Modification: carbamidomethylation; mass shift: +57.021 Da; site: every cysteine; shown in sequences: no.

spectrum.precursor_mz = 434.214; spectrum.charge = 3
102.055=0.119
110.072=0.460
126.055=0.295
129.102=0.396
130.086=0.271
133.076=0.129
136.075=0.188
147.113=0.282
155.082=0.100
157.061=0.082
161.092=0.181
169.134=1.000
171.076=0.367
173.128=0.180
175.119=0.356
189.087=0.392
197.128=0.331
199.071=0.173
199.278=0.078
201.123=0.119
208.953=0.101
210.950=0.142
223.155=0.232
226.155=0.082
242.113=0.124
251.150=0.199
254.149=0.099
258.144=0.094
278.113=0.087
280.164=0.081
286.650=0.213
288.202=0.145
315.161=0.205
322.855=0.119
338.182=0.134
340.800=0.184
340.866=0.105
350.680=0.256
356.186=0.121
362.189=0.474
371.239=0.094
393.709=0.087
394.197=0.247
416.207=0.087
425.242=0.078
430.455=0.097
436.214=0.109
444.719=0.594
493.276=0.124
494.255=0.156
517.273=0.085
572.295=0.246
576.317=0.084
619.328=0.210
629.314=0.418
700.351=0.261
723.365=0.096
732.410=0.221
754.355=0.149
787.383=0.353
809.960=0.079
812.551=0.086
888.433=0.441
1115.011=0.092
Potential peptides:
#1 ESPVTSAGPHYR (near certain, 99%)
Molecular formula: C56H85N17O19
Matched intensity: 56%
Bond coverage: 9 of 11
Order taken from the database: E1-S2, P9-H10
Marked peaks:
102.055=0.119 <a1>
110.072=0.460 <immonium H>
126.055=0.295 <none>
129.102=0.396 <none>
130.086=0.271 <none>
133.076=0.129 <none>
136.075=0.188 <immonium Y>
147.113=0.282 <none>
155.082=0.100 <int. GP>
157.061=0.082 <none>
161.092=0.181 <none>
169.134=1.000 <int. PV-CO>
171.076=0.367 <none>
173.128=0.180 <int. VT-CO>
175.119=0.356 <y1>
189.087=0.392 <a2>
197.128=0.331 <int. PV>
199.071=0.173 <b2-H2O>
199.278=0.078 <none>
201.123=0.119 <int. VT>
208.953=0.101 <none>
210.950=0.142 <none>
223.155=0.232 <none>
226.155=0.082 <none>
242.113=0.124 <none>
251.150=0.199 <none>
254.149=0.099 <none>
258.144=0.094 <none>
278.113=0.087 <none>
280.164=0.081 <none>
286.650=0.213 <y4(2+)>
288.202=0.145 <none>
315.161=0.205 <y5(2+)>
322.855=0.119 <none>
338.182=0.134 <y2>
340.800=0.184 <none>
340.866=0.105 <none>
350.680=0.256 <y6(2+)>
356.186=0.121 <none>
362.189=0.474 <y10(3+)>
371.239=0.094 <none>
393.709=0.087 <none>
394.197=0.247 <y7(2+)>
416.207=0.087 <none>
425.242=0.078 <none>
430.455=0.097 <none>
436.214=0.109 <none>
444.719=0.594 <y8(2+)>
493.276=0.124 <none>
494.255=0.156 <y9(2+)>
517.273=0.085 <none>
572.295=0.246 <y4>
576.317=0.084 <none>
619.328=0.210 <none>
629.314=0.418 <y5>
700.351=0.261 <y6>
723.365=0.096 <none>
732.410=0.221 <none>
754.355=0.149 <none>
787.383=0.353 <y7>
809.960=0.079 <none>
812.551=0.086 <none>
888.433=0.441 <y8>
1115.011=0.092 <none>

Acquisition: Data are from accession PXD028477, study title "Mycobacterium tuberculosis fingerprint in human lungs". Species in the dataset: Homo sapiens and Mycobacterium tuberculosis H37Rv. Conditions of this sample: material: exhaled breath condensate; extract: total protein, trypsin digest. The proteins were cleaved with trypsin. The mass spectrometer used for acquisition was Q Exactive HF-X.